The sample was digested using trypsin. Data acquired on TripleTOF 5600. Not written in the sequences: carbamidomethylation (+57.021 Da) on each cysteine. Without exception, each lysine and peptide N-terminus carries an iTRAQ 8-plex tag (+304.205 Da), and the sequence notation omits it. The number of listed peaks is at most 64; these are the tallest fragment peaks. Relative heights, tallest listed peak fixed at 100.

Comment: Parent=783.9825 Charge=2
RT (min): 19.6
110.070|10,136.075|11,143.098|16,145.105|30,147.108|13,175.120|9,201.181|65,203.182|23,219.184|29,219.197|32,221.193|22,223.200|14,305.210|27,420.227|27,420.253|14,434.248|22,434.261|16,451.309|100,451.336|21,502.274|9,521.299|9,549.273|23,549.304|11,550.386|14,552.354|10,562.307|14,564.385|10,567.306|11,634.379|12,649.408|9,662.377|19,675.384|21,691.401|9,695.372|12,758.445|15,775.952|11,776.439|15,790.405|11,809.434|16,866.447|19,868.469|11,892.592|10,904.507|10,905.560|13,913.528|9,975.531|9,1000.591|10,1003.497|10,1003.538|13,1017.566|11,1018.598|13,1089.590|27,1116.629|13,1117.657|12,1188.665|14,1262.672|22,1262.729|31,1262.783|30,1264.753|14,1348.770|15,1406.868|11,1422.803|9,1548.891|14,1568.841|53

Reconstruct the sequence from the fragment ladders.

The precursor has m/z 783.9825 and charge 2+, which gives a neutral mass of 1565.950 Da.

y fragments, read from the C-terminus, starting with one water and one proton (19.018):
y1 451.309: +432.291 = K(+304.21)
y2 550.386: +99.077 = V
y ion 892.592: +342.206 = an unassigned stretch
What is left from the last y ion to MH+: 674.37 = an unassigned stretch

b series, read from the N-terminus, beginning at a proton (1.007):
b1 434.261: +433.254 = E with the terminal +304.21
b2 562.307: +128.046 = Q
b4 776.439: +214.132 = a gap, perhaps L/I + T
b5 904.507: +128.068 = Q
Interval from the last b ion to the full peptide (MH+ less H2O): 644.44 = an unassigned stretch

The complement of y 892.592 lies 113.07 from b 562.307: L/I
The complement of y 892.592 lies 101.07 from b 776.439: T
The complement of y 550.386 lies 113.07 from b 904.507: L/I

The match is EQLTQLVK (calculated mass 1565.960 Da). The mass differences alone cannot distinguish L from I.

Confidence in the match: confident
Assignments:
305.210,whole tag
434.261,b1
451.309,y1
550.386,y2
562.307,b2
758.445,b4-H2O
776.439,b4
892.592,y5
904.507,b5